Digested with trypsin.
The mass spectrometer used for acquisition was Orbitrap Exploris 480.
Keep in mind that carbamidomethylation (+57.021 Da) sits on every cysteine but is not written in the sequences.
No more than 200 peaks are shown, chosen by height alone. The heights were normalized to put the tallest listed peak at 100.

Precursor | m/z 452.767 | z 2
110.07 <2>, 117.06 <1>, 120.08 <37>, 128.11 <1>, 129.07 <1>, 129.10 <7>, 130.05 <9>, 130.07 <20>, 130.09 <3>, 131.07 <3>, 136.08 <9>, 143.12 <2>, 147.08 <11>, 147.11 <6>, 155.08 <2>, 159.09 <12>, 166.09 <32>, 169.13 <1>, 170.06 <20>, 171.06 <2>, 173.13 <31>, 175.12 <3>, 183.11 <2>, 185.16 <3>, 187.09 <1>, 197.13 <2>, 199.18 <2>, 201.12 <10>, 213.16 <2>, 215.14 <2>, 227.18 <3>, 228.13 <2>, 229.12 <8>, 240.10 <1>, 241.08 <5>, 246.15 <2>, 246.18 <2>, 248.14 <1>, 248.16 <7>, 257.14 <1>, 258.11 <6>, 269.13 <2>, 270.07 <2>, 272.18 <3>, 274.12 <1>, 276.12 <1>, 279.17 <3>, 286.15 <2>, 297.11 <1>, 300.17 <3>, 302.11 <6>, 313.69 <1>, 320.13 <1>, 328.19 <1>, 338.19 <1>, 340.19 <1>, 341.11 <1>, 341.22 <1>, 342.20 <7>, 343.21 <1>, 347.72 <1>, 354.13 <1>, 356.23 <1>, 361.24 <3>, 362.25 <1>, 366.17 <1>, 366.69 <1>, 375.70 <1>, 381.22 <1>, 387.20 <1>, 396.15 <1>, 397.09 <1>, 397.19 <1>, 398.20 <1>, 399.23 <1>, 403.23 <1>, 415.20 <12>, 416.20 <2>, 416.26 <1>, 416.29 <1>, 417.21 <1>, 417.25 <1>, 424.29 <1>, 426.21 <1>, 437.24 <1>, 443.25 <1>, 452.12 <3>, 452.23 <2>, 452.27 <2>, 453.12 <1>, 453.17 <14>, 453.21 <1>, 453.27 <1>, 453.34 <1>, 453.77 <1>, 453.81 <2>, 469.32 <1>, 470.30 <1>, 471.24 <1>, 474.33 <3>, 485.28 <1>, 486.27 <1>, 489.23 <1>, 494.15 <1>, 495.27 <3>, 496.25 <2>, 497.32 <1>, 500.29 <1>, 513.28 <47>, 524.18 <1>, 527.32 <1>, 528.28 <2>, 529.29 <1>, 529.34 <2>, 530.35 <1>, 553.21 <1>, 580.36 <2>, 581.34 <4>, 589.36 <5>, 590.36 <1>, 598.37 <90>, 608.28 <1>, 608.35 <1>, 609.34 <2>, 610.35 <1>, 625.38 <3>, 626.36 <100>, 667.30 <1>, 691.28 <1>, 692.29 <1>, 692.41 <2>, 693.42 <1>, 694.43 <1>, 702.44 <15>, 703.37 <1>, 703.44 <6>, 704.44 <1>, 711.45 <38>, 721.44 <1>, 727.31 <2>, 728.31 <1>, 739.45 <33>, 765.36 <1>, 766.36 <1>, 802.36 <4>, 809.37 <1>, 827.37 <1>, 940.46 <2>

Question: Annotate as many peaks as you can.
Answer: 120.08: imm. F, 166.09: y1, 248.14: b4-H2O²⁺, 257.14: b4²⁺, 269.13: b2-NH3, 279.17: y2, 286.15: b2, 313.69: b5²⁺, 341.22: int. INL, 381.22: b3-H2O, 399.23: b3, 485.28: a4, 495.27: b4-H2O, 496.25: b4-NH3, 497.32: int. RINL, 513.28: b4, 598.37: a5, 608.35: b5-H2O, 609.34: b5-NH3, 610.35: b5-NH3 isotope, 626.36: b5, 711.45: a6, 721.44: b6-H2O, 739.45: b6

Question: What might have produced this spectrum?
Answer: ERINLLF - 0.95

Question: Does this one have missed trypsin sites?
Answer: 1, located after R2.

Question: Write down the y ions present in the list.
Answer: y1 and y2.